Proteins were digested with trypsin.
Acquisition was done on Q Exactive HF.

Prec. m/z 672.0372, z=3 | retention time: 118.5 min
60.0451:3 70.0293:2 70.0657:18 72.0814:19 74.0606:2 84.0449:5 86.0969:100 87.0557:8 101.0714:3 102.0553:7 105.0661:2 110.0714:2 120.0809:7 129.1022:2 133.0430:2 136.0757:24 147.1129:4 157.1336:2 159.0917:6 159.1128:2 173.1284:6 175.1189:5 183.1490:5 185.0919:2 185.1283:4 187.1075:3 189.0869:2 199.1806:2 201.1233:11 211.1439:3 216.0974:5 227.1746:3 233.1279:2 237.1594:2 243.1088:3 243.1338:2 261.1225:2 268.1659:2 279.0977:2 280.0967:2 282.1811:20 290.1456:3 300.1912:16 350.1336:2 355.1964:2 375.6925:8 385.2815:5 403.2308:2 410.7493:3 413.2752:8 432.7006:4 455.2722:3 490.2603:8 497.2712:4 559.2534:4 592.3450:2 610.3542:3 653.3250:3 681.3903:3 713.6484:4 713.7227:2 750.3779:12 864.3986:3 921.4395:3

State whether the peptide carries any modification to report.
Nope.

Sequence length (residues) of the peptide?
It contains 20 residues.

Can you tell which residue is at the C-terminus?
R = arginine.

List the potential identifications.
ISVLPLGSAALAGNPYSLDR
Probability correct: 0.99

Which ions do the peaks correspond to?
60.0451 → immonium S
70.0657 → immonium P
72.0814 → immonium V
86.0969 → immonium L/I
87.0557 → immonium N
136.0757 → immonium Y
157.1336 → internal AL-CO
159.1128 → internal SV-CO
173.1284 → a2
175.1189 → y1
183.1490 → internal LP-CO
185.1283 → internal AL
187.1075 → internal SV
201.1233 → b2
211.1439 → internal LP
216.0974 → internal GSA
233.1279 → internal PY-CO
243.1088 → internal AGN
261.1225 → internal PY
268.1659 → internal PLG
282.1811 → b3-H2O
290.1456 → y2
300.1912 → b3
355.1964 → internal PLGS
375.6925 → y6²⁺
385.2815 → a4
403.2308 → y3
413.2752 → b4
490.2603 → y4
497.2712 → internal PLGSAA
653.3250 → y5
750.3779 → y6
921.4395 → y8

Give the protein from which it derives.
Argininosuccinate lyase (CNAG_02825, J9VHI3), residues 199 to 218.

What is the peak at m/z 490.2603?
That peak, m/z 490.2603, is y4: the last 4 residues (SLDR), charge 1+.

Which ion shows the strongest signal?
mz=86.0969; ion=immonium L/I; description=the immonium ion of leucine or isoleucine

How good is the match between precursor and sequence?
Referenced to the computed m/z of 672.0371, the error is +0.1 ppm.